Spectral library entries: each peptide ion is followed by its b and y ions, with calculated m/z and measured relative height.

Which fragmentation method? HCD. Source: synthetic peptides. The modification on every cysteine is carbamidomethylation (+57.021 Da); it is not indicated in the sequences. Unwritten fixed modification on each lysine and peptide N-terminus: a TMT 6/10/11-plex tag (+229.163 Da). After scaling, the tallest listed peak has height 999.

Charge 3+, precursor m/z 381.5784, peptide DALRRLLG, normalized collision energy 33
189.1234 92 y2
307.7085 23 y5(2+)
343.2133 80 b4(2+)
345.1971 574 b1
364.2505 23 y6(2+)
399.7690 999 y7(2+)
416.2343 344 b2
421.2639 80 b5(2+)
458.3085 80 y4
477.8059 11 b6(2+)
529.3184 46 b3

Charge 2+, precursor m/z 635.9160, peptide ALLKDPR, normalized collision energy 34
175.1190 60 y1
272.1717 999 y2
301.2073 10 b1
414.2914 20 b2
500.3338 30 b5(2+)
527.3754 10 b3
884.6334 20 b4
999.6603 400 b5

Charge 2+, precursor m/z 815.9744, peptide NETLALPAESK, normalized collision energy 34
344.2131 110 b1
376.2757 90 y1
463.3078 230 y2
473.2557 200 b2
574.3034 210 b3
592.3503 60 y3
663.3875 40 y4
687.3875 270 b4
758.4246 609 b5
760.4402 999 y5
871.5087 579 b6
873.5243 210 y6
944.5614 160 y7
1039.5985 30 b8
1057.6455 70 y8
1158.6931 80 y9
1168.6411 40 b9
1287.7357 40 y10

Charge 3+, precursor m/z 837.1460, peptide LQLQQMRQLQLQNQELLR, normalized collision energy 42
175.1190 999 y1
288.2030 120 y2
343.2543 529 b1
401.2871 360 y3
471.3128 689 b2
530.3297 90 y4
564.3315 140 b7(2+)
584.3969 380 b3
628.3608 130 b8(2+)
658.3882 90 y5
684.9028 160 b9(2+)
712.4555 370 b4
748.9321 629 b10(2+)
769.9417 30 y12(2+)
772.4312 180 y6
805.4741 200 b11(2+)
835.4620 40 y13(2+)
840.5141 260 b5
869.5034 240 b12(2+)
900.4897 200 y7
926.5248 130 b13(2+)
963.5205 50 y15(2+)
971.5546 100 b6
990.5541 100 b14(2+)
1013.5738 210 y8
1020.0626 40 y16(2+)
1055.0754 90 b15(2+)
1084.0918 70 y17(2+)
1111.6174 70 b16(2+)
1127.6556 50 b7
1141.6324 220 y9
1254.7164 110 y10
1255.7142 90 b8
1382.7750 90 y11

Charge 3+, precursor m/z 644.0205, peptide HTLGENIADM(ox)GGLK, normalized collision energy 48
184.1182 70 b1(2+)
234.6420 180 b2(2+)
291.1841 70 b3(2+)
319.6948 260 b4(2+)
367.2291 949 b1
376.2757 999 y1
384.2161 240 b5(2+)
441.2375 180 b6(2+)
468.2768 769 b2
489.3598 230 y2
497.7796 20 b7(2+)
546.3813 210 y3
581.3608 310 b3
603.4027 390 y4
638.3823 270 b4
750.4381 10 y5
767.4249 280 b5
865.4651 20 y6
881.4678 280 b6

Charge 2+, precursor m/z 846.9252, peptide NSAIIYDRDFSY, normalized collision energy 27
269.1132 120 y2
344.2131 310 b1
431.2452 230 b2
502.2823 350 b3
581.8245 280 b8(2+)
615.3663 579 b4
639.3380 999 b9(2+)
687.3097 969 y5
712.8722 240 b10(2+)
728.4504 629 b5
756.3882 490 b11(2+)
802.3366 120 y6
891.5137 260 b6
965.4000 340 y7
1006.5406 869 b7
1078.4840 410 y8
1191.5681 290 y9
1262.6052 270 y10
1349.6372 390 y11
1424.7372 30 b10

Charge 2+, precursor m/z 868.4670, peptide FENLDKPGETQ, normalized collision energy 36
147.0764 40 y1
248.1241 50 y2
377.2386 240 b1
506.2812 280 b2
531.2409 230 y5
603.3502 300 b6(2+)
620.3242 290 b3
651.8765 40 b7(2+)
680.3873 80 b8(2+)
733.4082 160 b4
744.9086 290 b9(2+)
795.4324 90 b10(2+)
848.4351 999 b5
888.4988 440 y6
1003.5258 80 y7
1116.6099 40 y8
1205.6930 50 b6
1230.6527 60 y9
1359.6953 50 y10

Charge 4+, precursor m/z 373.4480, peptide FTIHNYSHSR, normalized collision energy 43
175.1190 779 y1
200.1086 80 y3(2+)
262.1510 589 y2
364.7183 70 b4(2+)
377.2386 999 b1
382.1777 90 y6(2+)
399.2099 210 y3
421.7397 30 b5(2+)
478.2863 749 b2
486.2419 230 y4
591.3704 320 b3
649.3052 100 y5
763.3482 110 y6

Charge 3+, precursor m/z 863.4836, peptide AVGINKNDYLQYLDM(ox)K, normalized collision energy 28
301.2073 110 b1
376.2757 120 y1
400.2757 100 b2
457.2972 30 b3
521.3447 40 b6(2+)
521.7756 20 y6(2+)
523.3112 340 y2
570.3813 30 b4
578.3661 80 b7(2+)
635.8796 999 b8(2+)
638.3381 120 y3
684.4242 30 b5
717.4113 180 b9(2+)
751.4221 90 y4
773.9533 310 b10(2+)
837.9826 420 b11(2+)
914.4855 110 y5
919.5143 220 b12(2+)
976.0563 120 b13(2+)
1010.0347 20 y12(2+)
1033.5698 390 b14(2+)
1042.5441 60 y6
1095.0875 40 y14(2+)
1107.0875 30 b15(2+)
1144.6217 40 y15(2+)
1155.6282 30 y7
1318.6914 80 y8

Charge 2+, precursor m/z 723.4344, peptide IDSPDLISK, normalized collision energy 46
343.2543 300 b1
376.2757 210 y1
458.2812 999 b2
463.3078 360 y2
545.3132 200 b3
576.3918 130 y3
642.3660 10 b4
689.4759 100 y4
757.3929 739 b5
804.5028 20 y5
870.4770 80 b6
901.5556 40 y6
983.5611 10 b7
988.5876 20 y7

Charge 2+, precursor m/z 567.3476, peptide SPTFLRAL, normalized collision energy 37
132.1019 140 y1
203.1390 220 y2
317.2022 969 b1
359.2401 80 y3
409.2502 40 y7(2+)
414.2550 20 b2
466.2818 939 b6(2+)
472.3242 60 y4
501.8003 170 b7(2+)
515.3027 470 b3
619.3926 70 y5
662.3711 999 b4
720.4403 80 y6
775.4551 290 b5
817.4930 889 y7

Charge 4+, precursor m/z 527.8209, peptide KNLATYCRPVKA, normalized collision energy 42
294.2177 320 b1(2+)
322.2206 70 y4(2+)
351.2392 549 b2(2+)
400.2712 160 y5(2+)
407.7812 460 b3(2+)
443.2997 659 b4(2+)
447.3128 689 y2
480.2865 90 y6(2+)
489.2832 150 b8(3+)
493.8236 959 b5(2+)
546.3813 260 y3
575.3552 320 b6(2+)
587.4281 80 b1
612.3420 250 y8(2+)
643.4340 999 y4
647.8606 210 y9(2+)
655.3705 200 b7(2+)
704.4026 120 y10(2+)
761.4241 160 y11(2+)
1521.8409 40 y11